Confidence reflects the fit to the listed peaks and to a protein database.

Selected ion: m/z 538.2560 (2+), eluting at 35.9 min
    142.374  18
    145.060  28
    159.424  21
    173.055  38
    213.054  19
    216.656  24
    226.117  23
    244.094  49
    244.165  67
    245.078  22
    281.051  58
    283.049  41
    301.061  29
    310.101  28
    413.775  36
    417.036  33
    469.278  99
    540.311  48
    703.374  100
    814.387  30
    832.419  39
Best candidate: DGAEYAPQPK
Estimated confidence: 99%
Alternative assignments: nothing close
Mass error: -0.7 ppm; Matched intensity: 58%; Bond coverage: 6 of 9; Measured neutral mass: 1074.497 Da
Peak labels: 703.374: y6; 469.278: y4; 244.165: y2; 244.094: b3; 540.311: y5; 832.419: y7; 173.055: b2; 145.060: a2; 226.117: internal PQ

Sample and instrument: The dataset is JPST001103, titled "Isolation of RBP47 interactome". Sample organism: Arabidopsis thaliana. Recorded for this sample: material: leaf; extract: anti-GFP immunoprecipitate, on-bead tryptic digest. Proteins were subjected to digestion with trypsin. Spectrometer: LTQ Orbitrap.